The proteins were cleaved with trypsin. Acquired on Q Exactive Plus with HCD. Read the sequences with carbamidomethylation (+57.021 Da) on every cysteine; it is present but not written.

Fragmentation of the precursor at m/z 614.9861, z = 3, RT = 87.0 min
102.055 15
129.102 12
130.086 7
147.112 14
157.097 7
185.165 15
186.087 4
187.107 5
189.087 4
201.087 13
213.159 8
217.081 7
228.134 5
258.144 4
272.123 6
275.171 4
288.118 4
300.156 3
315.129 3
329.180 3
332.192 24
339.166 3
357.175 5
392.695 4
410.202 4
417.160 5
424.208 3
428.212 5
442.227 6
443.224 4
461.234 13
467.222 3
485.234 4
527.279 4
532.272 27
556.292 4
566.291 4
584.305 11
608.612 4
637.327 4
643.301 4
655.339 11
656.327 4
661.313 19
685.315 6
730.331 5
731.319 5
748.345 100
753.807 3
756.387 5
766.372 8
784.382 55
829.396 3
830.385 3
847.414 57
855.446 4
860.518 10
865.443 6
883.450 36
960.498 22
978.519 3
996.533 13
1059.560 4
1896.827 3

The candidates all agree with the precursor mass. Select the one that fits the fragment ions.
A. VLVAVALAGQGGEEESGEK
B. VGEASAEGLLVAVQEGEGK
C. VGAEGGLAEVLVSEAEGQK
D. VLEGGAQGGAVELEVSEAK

Answer: C (VGAEGGLAEVLVSEAEGQK).

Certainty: 99%
Peak labels: y1 = 147.112; y2 = 275.171; y3 = 332.192; y4 = 461.234; y5 = 532.272; y6 = 661.313; y7 = 748.345; y8 = 847.414; y8++ = 424.208; y9 = 960.498; y10 = 1059.560; b2 = 157.097; b3 = 228.134; b4 = 357.175; b7 = 584.305; b8 = 655.339; b9 = 784.382; b10 = 883.450; b11 = 996.533; y1-NH3 = 130.086; y2-NH3 = 258.144; y4-H2O = 443.224; y6-H2O = 643.301; y7-H2O = 730.331; y7-NH3 = 731.319; y8-H2O = 829.396; y8-NH3 = 830.385; b4-H2O = 339.166; b7-H2O = 566.291; b8-H2O = 637.327; b9-H2O = 766.372; b10-H2O = 865.443; b11-H2O = 978.519; a2 = 129.102; a4 = 329.180; a9 = 756.387; internal-VL-CO = 185.165; internal-GQ = 186.087; internal-VS = 187.107; internal-SE-CO = 189.087; internal-AE = 201.087; internal-VL = 213.159; internal-SE = 217.081; internal-SEA = 288.118; internal-AEV = 300.156; internal-EGQ = 315.129; internal-SEAE = 417.160; Imm-E = 102.055